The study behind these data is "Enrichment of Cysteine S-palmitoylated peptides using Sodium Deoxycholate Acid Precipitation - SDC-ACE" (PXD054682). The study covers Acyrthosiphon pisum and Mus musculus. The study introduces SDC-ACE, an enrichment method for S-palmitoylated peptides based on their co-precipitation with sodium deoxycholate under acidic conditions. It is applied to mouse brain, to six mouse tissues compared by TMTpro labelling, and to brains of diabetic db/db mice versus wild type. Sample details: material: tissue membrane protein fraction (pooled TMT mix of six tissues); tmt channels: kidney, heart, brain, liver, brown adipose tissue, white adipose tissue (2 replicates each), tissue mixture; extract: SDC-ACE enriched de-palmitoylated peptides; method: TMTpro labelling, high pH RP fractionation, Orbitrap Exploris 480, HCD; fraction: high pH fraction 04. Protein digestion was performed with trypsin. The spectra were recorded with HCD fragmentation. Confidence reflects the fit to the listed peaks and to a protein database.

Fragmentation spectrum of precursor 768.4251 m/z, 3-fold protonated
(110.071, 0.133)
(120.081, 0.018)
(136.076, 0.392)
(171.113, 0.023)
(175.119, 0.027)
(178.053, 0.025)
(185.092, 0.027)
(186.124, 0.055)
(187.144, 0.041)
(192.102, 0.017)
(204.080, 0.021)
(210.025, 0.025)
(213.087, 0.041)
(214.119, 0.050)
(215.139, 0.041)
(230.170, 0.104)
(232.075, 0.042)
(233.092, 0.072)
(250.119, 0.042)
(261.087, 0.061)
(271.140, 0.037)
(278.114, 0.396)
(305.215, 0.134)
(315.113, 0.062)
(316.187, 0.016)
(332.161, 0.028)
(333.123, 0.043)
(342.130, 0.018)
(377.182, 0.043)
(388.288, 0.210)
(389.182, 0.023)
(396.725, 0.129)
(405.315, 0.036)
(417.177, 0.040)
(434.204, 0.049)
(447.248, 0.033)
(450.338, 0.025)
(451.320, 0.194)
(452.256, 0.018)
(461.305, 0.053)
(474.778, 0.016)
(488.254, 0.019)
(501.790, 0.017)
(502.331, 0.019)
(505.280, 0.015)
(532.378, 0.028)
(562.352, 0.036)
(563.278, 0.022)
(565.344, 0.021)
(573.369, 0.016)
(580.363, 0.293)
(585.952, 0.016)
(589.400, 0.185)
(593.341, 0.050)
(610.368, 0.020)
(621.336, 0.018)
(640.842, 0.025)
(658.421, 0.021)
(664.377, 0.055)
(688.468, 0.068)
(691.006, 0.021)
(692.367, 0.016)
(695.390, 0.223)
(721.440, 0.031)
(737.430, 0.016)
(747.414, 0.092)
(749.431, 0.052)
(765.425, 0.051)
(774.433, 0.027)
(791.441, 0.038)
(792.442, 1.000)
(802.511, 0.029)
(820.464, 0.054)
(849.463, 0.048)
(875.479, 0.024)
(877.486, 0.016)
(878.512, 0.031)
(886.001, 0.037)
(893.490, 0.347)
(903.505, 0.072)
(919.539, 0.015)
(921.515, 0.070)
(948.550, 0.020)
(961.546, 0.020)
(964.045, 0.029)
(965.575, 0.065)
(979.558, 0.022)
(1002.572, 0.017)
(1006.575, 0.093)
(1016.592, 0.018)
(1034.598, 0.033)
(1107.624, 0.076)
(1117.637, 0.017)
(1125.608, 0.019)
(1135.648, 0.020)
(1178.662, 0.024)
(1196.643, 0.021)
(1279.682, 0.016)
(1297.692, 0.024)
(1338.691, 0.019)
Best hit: YNVGVK(tmtpro)C(cam)ATITPDEK(tmtpro)
Estimated probability: 0.99
Formula: C89[13C]14H169N21[15N]4O31S; Precursor mass error: +2.0 ppm; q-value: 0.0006; From protein: Isocitrate dehydrogenase [NADP] cytoplasmic (Idh1, O88844); Position in protein: 67-81; Species: Mus musculus
Ions assigned: 451.320 y1 | 580.363 y2 | 695.390 y3 | 792.442 y4 | 396.725 y4++ | 893.490 y5 | 447.248 y5++ | 1006.575 y6 | 1107.624 y7 | 1178.662 y8 | 1338.691 y9 | 886.001 y10++ | 964.045 y12++ | 278.114 b2 | 377.182 b3 | 434.204 b4 | 965.575 b6 | 1125.608 b7 | 1196.643 b8 | 1297.692 b9 | 562.352 y2-H2O | 774.433 y4-H2O | 875.479 y5-H2O | 877.486 y10-NH3++ | 261.087 b2-NH3 | 417.177 b4-NH3 | 948.550 b6-NH3 | 474.778 b6-NH3++ | 1279.682 b9-H2O | 640.842 b9-NH3++ | 747.414 b11-H2O++ | 250.119 a2 | 185.092 int PD-CO | 186.124 int NV-CO | 187.144 int TI-CO | 204.080 int C(cam)A-CO | 213.087 int PD | 214.119 int NV | 215.139 int TI | 232.075 int C(cam)A | 271.140 int NVG | 315.113 int C(cam)AT-H2O | 316.187 int TIT | 333.123 int C(cam)AT | 342.130 int PDE | 532.378 int VK(tmtpro) | 565.344 int K(tmtpro)C(cam)-CO | 589.400 int GVK(tmtpro) | 593.341 int K(tmtpro)C(cam) | 664.377 int K(tmtpro)C(cam)A | 688.468 int VGVK(tmtpro) | 749.431 int GVK(tmtpro)C(cam) | 765.425 int K(tmtpro)C(cam)AT | 136.076 Y immonium | 305.215 tag ion